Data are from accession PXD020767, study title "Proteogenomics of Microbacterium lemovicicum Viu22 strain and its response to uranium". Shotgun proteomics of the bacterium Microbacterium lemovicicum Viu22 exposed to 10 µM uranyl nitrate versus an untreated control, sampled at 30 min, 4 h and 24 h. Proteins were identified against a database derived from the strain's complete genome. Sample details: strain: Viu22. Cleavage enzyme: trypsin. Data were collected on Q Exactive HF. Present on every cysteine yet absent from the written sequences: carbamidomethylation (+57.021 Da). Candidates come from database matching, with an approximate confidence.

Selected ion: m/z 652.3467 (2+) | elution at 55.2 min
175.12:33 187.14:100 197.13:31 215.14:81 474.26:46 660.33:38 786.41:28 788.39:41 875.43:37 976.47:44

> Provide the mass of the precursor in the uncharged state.
It comes to 1302.679 Da, via (m/z − 1.00728) × 2.

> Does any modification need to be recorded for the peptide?
No modifications to list.

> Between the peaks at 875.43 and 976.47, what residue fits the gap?
With a residue mass of 101.05, threonine (T) matches the gap of 101.04.

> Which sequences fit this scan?
1) LTITSGAADAVER - 99%

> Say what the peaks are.
175.12: y1; 187.14: a2; 197.13: b2-H2O; 215.14: b2; 474.26: y4; 660.33: y6; 788.39: y8; 875.43: y9; 976.47: y10

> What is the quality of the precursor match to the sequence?
That is an error of +0.7 ppm, since the calculated m/z is 652.3462.